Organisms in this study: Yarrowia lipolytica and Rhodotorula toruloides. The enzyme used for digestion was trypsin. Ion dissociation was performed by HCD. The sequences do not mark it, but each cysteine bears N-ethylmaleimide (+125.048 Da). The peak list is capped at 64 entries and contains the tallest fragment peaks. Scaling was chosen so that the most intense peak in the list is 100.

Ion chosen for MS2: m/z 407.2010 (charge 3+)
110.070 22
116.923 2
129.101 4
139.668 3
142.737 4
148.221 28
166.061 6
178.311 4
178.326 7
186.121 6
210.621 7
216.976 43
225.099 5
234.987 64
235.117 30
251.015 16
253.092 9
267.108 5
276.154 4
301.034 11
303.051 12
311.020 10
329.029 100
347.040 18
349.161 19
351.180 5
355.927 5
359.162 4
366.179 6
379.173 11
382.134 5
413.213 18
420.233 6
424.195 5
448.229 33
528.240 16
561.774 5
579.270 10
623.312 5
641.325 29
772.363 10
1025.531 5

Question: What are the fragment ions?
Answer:
y2 276.154
y3 413.213
y4 528.240
y5 641.325
y6 772.363
y9(2+) 561.774
b2 235.117
b3 349.161
b4 448.229
b5 579.270
y1-H2O 129.101
y5-H2O 623.312
a4 420.233
internal-IDH 366.179
internal-DHE 382.134
imm(H) 110.070

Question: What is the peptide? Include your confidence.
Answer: PHNVMIDHEK
Certainty: 99%